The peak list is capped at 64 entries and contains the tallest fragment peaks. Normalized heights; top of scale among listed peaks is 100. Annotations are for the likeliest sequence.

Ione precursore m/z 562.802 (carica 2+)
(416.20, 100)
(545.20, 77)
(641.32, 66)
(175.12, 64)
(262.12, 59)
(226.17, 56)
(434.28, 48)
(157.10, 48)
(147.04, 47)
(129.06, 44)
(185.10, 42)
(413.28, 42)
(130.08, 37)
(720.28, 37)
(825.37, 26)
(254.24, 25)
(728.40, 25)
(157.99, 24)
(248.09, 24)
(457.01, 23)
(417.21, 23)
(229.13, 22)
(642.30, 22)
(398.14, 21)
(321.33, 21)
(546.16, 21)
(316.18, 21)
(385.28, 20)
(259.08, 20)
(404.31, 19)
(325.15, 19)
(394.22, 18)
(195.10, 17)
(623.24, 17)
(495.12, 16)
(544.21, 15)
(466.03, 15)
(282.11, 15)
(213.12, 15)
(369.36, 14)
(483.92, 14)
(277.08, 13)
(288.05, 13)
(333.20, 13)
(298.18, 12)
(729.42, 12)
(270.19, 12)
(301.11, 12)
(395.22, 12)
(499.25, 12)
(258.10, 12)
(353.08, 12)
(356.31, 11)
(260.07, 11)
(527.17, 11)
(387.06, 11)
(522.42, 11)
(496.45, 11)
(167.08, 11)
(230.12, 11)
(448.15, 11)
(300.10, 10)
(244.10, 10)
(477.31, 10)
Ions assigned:
m/z 147.04: y1
m/z 248.09: y2
m/z 416.20: y4
m/z 544.21: y5
m/z 641.32: y6
m/z 321.33: y6^2
m/z 728.40: y7
m/z 825.37: y8
m/z 413.28: y8^2
m/z 213.12: b2
m/z 300.10: b3
m/z 129.06: y1-H2O
m/z 301.11: y3-H2O
m/z 398.14: y4-H2O
m/z 195.10: b2-H2O
m/z 282.11: b3-H2O
m/z 185.10: a2
m/z 417.21: y4 M+1
m/z 642.30: y6 M+1
m/z 729.42: y7 M+1
Peptide matches:
  (-17.03)-QTSPSPKPATK (firm)
Chemical formula: C49H81N13O17 | Calculated mass: 1123.5873 Da | Matched intensity: 38% | Source protein: Adenylyl cyclase-associated protein 1 (Cap1, P40124) | Protein positions: 305-315 | Observed mass: 1123.589 Da

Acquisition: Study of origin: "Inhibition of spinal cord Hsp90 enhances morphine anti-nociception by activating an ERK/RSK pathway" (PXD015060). Organism of origin: Mus musculus. The instrument was Orbitrap Fusion Lumos. The fragment scans are low resolution (about ±0.5 m/z).